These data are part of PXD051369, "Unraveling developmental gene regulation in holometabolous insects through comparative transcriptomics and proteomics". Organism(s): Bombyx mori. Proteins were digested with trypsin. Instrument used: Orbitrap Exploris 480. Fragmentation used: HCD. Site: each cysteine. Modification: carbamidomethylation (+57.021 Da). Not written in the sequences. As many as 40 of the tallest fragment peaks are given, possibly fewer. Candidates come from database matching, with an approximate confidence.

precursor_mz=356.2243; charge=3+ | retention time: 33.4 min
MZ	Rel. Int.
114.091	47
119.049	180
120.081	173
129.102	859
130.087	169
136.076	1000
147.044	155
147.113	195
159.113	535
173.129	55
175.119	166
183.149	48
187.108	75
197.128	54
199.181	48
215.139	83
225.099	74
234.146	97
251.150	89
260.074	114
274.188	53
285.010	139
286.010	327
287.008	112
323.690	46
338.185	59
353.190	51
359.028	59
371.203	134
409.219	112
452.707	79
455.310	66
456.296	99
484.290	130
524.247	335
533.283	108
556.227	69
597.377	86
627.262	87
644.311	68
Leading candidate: VKEIILHSK [high, 90%]
Chemical formula: C49H87N13O13 | Calculated monoisotopic mass: 1065.6546 Da | Precursor error: -3.3 ppm | Share of listed intensity explained: 27% | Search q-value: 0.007 | Order not fixed by the main ion series: V1-I4
Matched peaks:
m/z 129.102: y1-H2O
m/z 130.087: y1-NH3
m/z 147.113: y1
m/z 234.146: y2
m/z 353.190: y3-H2O
m/z 371.203: y3
m/z 484.290: y4
m/z 597.377: y5